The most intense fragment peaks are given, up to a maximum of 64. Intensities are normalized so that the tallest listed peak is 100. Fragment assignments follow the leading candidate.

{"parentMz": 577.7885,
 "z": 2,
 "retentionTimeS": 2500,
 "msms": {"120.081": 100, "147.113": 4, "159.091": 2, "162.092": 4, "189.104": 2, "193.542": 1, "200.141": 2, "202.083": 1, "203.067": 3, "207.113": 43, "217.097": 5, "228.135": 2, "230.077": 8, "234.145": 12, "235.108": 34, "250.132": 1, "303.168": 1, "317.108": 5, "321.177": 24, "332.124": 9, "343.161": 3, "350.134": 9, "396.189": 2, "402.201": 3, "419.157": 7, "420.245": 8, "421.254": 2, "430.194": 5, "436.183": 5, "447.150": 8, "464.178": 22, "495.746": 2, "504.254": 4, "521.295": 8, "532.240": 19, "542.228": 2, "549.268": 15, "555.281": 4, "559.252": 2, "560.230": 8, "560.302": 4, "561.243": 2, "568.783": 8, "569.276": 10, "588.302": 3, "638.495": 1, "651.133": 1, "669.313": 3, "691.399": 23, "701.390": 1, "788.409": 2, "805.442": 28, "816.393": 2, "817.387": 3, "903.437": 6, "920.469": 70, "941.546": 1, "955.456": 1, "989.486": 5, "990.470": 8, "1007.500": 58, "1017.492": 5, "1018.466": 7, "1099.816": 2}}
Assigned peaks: y1 +K = 147.11, y2 +S = 234.15, y3 +S = 321.18, y4 +V = 420.25, y5 +T = 521.30, y7 +IG = 691.40, y8 +N = 805.44, y9 +D = 920.47, y10 +S = 1007.50, y10^2 = 504.25, b2 +FS = 235.11, b3 +D = 350.13, b4 +N = 464.18, y3-H2O = 303.17, y6-H2O = 560.30, y8-NH3 = 788.41, y10-H2O = 989.49, y10-NH3^2 = 495.75, b2-H2O = 217.10, b3-H2O = 332.12, b4-NH3 = 447.15, b5-H2O = 559.25, b5-NH3 = 560.23, b8-H2O = 816.39, a2 = 207.11, a4 = 436.18, precursor-H2O^2 = 568.78, precursor-NH3^2 = 569.28, internal NI-CO = 200.14, internal DN-CO = 202.08, internal SD = 203.07, internal NI = 228.14, internal DN = 230.08, internal SDN = 317.11, internal DNI = 343.16, internal SDNI = 430.19, F immonium = 120.08
Rank 1: FSDNIGTVSSK, 99%
Chemical formula: C49H79N13O19; Calculated monoisotopic mass: 1153.5615 Da; Precursor error: +0.8 ppm; Matched intensity: 83%; Bonds covered: 9 of 10; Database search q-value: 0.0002; Source protein: Pre-mRNA-processing factor 19 (prp19, O14011); Position in protein: 132-142; Species: Schizosaccharomyces pombe; Stretches of unproven order: I5-G6

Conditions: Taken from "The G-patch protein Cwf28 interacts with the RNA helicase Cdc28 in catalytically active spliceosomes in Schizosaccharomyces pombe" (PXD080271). The sample is from Schizosaccharomyces pombe. Protease for the digest: trypsin. Precursors were fragmented using HCD; instrument: LTQ Orbitrap Elite.